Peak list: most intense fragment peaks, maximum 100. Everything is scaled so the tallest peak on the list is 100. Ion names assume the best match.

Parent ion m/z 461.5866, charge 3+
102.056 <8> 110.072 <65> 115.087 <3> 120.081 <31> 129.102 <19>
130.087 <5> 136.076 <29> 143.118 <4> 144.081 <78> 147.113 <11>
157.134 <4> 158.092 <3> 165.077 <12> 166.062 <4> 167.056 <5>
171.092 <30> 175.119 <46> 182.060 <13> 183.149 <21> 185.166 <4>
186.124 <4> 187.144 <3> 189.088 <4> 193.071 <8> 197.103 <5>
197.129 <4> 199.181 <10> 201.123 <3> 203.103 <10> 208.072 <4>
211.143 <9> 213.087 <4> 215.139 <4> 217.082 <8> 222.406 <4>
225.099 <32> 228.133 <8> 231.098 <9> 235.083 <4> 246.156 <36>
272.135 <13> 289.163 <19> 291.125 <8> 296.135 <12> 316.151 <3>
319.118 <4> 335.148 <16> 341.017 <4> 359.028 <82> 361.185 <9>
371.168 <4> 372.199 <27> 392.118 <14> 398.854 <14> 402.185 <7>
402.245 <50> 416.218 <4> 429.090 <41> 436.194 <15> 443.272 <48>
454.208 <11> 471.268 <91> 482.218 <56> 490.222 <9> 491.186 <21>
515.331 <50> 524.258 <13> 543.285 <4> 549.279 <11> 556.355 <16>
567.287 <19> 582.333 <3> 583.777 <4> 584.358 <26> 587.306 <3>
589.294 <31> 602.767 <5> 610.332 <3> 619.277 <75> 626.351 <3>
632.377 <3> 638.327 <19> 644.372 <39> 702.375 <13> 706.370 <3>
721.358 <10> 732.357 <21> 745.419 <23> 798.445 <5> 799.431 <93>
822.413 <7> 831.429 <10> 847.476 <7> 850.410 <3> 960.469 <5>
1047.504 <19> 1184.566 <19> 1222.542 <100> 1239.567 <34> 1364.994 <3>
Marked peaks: {"799.431": "y7-NH3", "110.072": "imm H", "515.331": "y4", "402.245": "y3", "175.119": "y1", "644.372": "y5", "225.099": "b2", "745.419": "y6", "567.287": "b6", "289.163": "y2", "638.327": "b7", "335.148": "b4-H2O", "436.194": "b5-H2O", "272.135": "y2-NH3", "296.135": "b3", "549.279": "b6-H2O", "454.208": "b5", "721.358": "b8-H2O", "361.185": "b8-H2O(2+)", "102.056": "imm E", "798.445": "y7-H2O", "197.103": "a2", "850.410": "b9-H2O", "610.332": "a7", "158.092": "y1-NH3"}
Call: SHAGTLATELINR (prob. 0.99)
PTMs: none; Molecular formula: C58H99N19O20; Explained intensity: 31%; Bond coverage: 10 of 12; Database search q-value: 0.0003; Species: Sordaria macrospora; Neutral mass: 1381.738 Da; Stretches of unproven order: S1-H2, G4-T5

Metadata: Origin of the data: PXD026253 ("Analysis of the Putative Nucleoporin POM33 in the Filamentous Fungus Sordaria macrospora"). Organism: Sordaria macrospora. Proteolysis: trypsin. Mass spectrometer: Q Exactive HF. Processing: isotope clusters collapsed and converted to charge 1; other peaks left as measured.